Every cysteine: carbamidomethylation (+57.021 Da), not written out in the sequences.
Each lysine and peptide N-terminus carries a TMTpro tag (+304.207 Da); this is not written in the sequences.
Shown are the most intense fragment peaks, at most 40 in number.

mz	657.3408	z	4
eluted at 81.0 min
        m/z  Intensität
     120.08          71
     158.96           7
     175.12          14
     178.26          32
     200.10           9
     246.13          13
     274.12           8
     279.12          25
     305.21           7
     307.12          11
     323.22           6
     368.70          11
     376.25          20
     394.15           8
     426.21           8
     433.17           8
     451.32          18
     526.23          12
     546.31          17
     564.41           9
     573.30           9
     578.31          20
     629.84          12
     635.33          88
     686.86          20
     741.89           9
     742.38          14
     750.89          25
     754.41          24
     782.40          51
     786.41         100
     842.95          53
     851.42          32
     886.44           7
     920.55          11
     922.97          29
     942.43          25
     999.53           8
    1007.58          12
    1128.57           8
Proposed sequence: ASDGFCIAQNIELIEDSQRR - fairly confident
Elemental formula: C104[13C]7H181N31[15N]2O38S
Monoisotopic mass: 2625.3142 Da
Precursor error: +7.6 ppm
Intensity explained: 76%
Bonds covered: 12 of 19
Order taken from the database: S2-D3, E12-D16, S17-R19
Fragment ions: 120.08: F immonium | 175.12: y1 | 200.10: internal AQ | 246.13: internal CI-CO | 274.12: internal CI | 305.21: tag ion | 376.25: b1 | 546.31: y4 | 573.30: y9++ | 578.31: b3 | 629.84: y10++ | 635.33: b4 | 686.86: y11++ | 741.89: y12-H2O++ | 742.38: y12-NH3++ | 750.89: y12++ | 754.41: a5 | 782.40: b5 | 786.41: y13++ | 842.95: y14++ | 886.44: y7-NH3 | 922.97: y15++ | 942.43: b6 | 999.53: y8-NH3 | 1128.57: y9-NH3

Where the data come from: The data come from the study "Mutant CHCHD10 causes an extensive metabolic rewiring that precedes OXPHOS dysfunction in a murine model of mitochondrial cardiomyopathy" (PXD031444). Sample species: Mus musculus. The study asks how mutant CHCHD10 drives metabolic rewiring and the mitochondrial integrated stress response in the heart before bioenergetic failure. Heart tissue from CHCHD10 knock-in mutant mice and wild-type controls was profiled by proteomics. Recorded for this sample: material: heart. Proteins were digested with trypsin. Instrument: Orbitrap Fusion Lumos, HCD.